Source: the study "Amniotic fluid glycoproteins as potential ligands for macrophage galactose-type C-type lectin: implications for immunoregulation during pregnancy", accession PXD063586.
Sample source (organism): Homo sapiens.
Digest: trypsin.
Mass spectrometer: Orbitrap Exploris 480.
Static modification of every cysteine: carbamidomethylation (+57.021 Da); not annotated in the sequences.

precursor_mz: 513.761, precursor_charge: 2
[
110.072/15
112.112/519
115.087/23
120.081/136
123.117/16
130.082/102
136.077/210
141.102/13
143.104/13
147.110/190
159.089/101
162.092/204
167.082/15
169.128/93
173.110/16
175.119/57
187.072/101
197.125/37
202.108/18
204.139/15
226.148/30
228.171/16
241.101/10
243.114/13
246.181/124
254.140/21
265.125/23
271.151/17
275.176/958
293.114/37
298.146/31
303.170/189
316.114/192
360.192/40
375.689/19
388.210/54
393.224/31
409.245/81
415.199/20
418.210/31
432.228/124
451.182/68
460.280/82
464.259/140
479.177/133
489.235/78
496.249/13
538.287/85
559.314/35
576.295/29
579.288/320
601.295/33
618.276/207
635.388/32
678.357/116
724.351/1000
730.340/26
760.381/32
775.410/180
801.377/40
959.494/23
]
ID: [+26.0157]-YLGEEYVK - 90%
Modifications: an acetaldehyde adduct on the N-terminus | Calculated monoisotopic mass: 1025.5070 Da | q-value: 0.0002 | Source protein: Serotransferrin (TF, P02787) | Position in protein: 669-676 | Organism: Homo sapiens | Residues whose order the peaks leave open: Y1-L2, V7-K8
Peak assignments:
mz,ion
136.077,imm. Y
162.092,a1
187.072,int. GE
228.171,y2-H2O
246.181,y2
275.176,a2
293.114,int. EY
303.170,b2
316.114,int. GEE
360.192,b3
409.245,y3
479.177,int. GEEY
489.235,b4
538.287,y4
618.276,b5
724.351,y6